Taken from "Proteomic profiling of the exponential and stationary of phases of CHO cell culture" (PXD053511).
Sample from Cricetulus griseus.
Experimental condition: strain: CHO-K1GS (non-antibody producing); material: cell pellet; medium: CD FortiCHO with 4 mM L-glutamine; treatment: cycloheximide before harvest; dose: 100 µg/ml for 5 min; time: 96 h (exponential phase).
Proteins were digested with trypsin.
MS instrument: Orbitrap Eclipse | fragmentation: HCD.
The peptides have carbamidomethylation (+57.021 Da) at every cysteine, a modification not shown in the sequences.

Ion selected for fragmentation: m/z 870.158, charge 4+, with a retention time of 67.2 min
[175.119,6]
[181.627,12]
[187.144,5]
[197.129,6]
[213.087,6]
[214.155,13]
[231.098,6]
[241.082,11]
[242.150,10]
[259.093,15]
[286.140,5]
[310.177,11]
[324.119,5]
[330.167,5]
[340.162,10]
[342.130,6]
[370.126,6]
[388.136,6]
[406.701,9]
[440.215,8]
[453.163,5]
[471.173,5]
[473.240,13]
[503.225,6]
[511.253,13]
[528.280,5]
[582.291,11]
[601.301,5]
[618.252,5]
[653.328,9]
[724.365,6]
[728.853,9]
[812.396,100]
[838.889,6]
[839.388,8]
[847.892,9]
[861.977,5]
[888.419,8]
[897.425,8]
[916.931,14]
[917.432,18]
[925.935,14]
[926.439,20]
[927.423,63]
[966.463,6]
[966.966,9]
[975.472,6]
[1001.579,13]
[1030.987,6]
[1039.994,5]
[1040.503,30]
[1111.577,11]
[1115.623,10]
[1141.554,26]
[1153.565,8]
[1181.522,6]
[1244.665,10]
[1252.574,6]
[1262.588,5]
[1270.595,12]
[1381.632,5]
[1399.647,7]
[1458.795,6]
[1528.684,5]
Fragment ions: 310.177 = y(2) +YK, 473.240 = y(3) +Y, 601.301 = y(4) +Q, 812.396 = y(6) +PN, 406.701 = y(6)(2+), 927.423 = y(7) +D, 1040.503 = y(8) +L, 1141.554 = y(9) +T, 1270.595 = y(10) +E, 1399.647 = y(11) +E, 1528.684 = y(12) +E, 242.150 = b(2) +QL, 528.280 = b(5) +SQA, 847.892 = b(18)(2+), 897.425 = b(19)(2+) +V, 925.935 = b(20)(2+) +G, 975.472 = b(21)(2+) +V, 1039.994 = b(22)(2+) +E, 1381.632 = y(11)-H2O, 1181.522 = y(21)-H2O(2+), 440.215 = b(4)-NH3, 511.253 = b(5)-NH3, 582.291 = b(6)-NH3, 653.328 = b(7)-NH3, 724.365 = b(8)-NH3, 838.889 = b(18)-H2O(2+), 888.419 = b(19)-H2O(2+), 916.931 = b(20)-H2O(2+), 917.432 = b(20)-NH3(2+), 966.463 = b(21)-H2O(2+), 966.966 = b(21)-NH3(2+), 1030.987 = b(22)-H2O(2+), 214.155 = a(2), 213.087 = internal DP, 231.098 = internal ET, 241.082 = internal EE-H2O, 259.093 = internal EE, 286.140 = internal GVE, 330.167 = internal TLD, 340.162 = internal PNQ, 370.126 = internal EEE-H2O, 388.136 = internal EEE, 503.225 = internal PNQY, 839.388 = b(18)-H2O(2+) isotope, 926.439 = b(20)(2+) isotope
Peptide candidates:
- QLSQAAAAAATNHTADN(deam)GVGVEEETLDPNQYYK, 60%
- QLSQAAAAAATN(deam)HTADNGVGVEEETLDPNQYYK, 15%